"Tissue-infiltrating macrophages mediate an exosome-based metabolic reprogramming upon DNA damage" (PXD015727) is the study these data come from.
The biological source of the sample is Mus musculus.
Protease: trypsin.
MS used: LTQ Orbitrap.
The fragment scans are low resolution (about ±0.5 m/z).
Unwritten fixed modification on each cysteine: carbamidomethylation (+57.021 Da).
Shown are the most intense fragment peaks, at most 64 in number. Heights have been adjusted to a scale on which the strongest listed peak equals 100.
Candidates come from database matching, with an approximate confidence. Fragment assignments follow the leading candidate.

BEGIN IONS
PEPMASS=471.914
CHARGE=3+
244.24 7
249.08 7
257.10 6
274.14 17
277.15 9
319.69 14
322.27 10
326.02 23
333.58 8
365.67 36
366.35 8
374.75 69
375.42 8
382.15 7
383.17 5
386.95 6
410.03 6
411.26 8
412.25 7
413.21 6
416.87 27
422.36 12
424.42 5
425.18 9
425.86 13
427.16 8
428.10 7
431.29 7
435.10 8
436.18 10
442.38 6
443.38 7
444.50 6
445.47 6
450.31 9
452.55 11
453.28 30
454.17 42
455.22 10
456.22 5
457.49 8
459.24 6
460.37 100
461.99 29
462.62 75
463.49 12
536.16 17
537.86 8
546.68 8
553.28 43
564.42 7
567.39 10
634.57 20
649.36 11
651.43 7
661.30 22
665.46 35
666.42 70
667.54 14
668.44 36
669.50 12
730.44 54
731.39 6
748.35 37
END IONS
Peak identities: 322.27 y2 +FR, 450.31 y3 +Q, 564.42 y4 +N, 651.43 y5 +S, 326.02 y5^2+, 748.35 y6 +P, 374.75 y6^2+, 431.29 y7^2+ +L, 553.28 b4, 277.15 b4^2+, 666.42 b5 +L, 425.86 b7^2+ +PS, 536.16 b4-NH3, 416.87 b7-H2O^2+, 411.26 a3, 667.54 b5 M+1
Shortlist:
1. KFYNLPSNQFR (firm, 99%)
Modifications: none
Chemical formula: C66H96N18O17
Calculated monoisotopic mass: 1412.7201 Da
Explained intensity: 32%
Species: Mus musculus
Measured neutral mass: 1412.720 Da